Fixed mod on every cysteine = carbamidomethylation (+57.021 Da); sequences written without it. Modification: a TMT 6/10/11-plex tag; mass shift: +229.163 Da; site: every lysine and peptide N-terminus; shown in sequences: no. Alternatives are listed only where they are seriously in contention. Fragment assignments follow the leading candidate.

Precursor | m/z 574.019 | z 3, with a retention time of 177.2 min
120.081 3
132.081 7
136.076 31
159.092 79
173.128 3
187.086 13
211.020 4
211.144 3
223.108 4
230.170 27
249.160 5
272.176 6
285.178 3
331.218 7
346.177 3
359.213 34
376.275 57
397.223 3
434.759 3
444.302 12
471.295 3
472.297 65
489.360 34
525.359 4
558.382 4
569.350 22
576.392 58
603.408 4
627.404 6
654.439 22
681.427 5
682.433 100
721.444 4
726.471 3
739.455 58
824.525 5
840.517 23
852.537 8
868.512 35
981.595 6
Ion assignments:
376.275	y1 +K
489.360	y2 +L
576.392	y3 +S
739.455	y4 +Y
852.537	y5 +I
681.427	y9(2+)
359.213	b1 +E
472.297	b2 +I
569.350	b3 +P
682.433	b4 +L
868.512	b5 +W
981.595	b6 +I
558.382	y3-H2O
721.444	y4-H2O
331.218	a1
444.302	a2
654.439	a4
840.517	a5
211.144	internal-IP
397.223	internal-PLW
136.076	imm Y
159.092	imm W
230.170	whole tag
Peptide call: EIPLWIYSLK
Match confidence: confident, 99%
Runners-up: none
Modifications: only the fixed ones
Share of listed intensity explained: 90%
Backbone bonds with an ion: 9 of 9
Protein match: Volume-regulated anion channel subunit LRRC8A (LRRC8A, Q8IWT6)
Residues: 507-516
Precursor neutral mass: 1719.035 Da
Residues whose order the peaks leave open: none

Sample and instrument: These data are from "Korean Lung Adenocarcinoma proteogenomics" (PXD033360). In terms of species, the sample is from Homo sapiens. Sample conditions: material: lung tissue; clinical group: never-smoker lung adenocarcinoma without EGFR or ALK alteration; extract: tryptic peptides, high-pH reversed-phase fraction, global proteome; fraction: 24. Enzyme: trypsin. Spectra were acquired by HCD fragmentation; the instrument was Q Exactive.